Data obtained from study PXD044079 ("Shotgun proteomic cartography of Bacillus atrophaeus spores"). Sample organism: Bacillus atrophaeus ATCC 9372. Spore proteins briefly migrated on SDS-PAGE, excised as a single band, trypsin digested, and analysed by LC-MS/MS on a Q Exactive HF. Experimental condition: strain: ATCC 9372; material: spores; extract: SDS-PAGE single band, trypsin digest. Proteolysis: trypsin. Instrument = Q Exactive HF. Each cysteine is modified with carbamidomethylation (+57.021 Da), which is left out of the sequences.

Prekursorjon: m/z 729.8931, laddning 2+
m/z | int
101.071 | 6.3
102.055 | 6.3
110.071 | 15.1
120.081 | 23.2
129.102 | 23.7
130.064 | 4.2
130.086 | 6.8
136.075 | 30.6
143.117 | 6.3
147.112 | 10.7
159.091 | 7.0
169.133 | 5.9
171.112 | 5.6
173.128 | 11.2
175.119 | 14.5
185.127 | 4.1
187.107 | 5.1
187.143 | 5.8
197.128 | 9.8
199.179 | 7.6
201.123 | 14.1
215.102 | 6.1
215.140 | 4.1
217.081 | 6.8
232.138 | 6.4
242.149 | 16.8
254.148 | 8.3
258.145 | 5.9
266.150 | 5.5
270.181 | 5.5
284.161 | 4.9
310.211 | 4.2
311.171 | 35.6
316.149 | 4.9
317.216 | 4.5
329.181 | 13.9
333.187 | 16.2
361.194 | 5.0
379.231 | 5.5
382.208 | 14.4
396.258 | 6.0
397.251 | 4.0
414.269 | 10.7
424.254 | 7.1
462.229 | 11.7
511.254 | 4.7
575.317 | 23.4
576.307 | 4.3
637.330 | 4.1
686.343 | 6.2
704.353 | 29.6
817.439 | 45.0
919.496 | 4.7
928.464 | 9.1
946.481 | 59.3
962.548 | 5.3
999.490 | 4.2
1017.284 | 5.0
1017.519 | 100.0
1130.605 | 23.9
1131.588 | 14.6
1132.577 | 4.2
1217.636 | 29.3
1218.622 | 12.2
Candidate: AGLSLAELELETGR [99%]
Modified residues: none | Elemental formula: C62H107N17O23 | Theoretical neutral mass: 1457.7726 Da | Mass error: -0.6 ppm | Bond coverage: 11 of 13 | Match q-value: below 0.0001 | From protein: Pseudouridine synthase (BATR1942_02200, A0ABM5LU86) | Position in protein: 221-234 | Organism: Bacillus atrophaeus | Stretches of unproven order: A1-L3
Fragment annotation:
101.071 a2
102.055 imm E
143.117 int. GL-CO
171.112 int. GL
173.128 int. LS-CO
175.119 y1
185.127 int. LA
201.123 int. LS
232.138 y2
242.149 b3
258.145 int. GLS
311.171 b4-H2O
329.181 b4
333.187 y3
424.254 b5-H2O
462.229 y4
575.317 y5
686.343 y6-H2O
704.353 y6
817.439 y7
928.464 y8-H2O
946.481 y8
1017.519 y9
1130.605 y10
1217.636 y11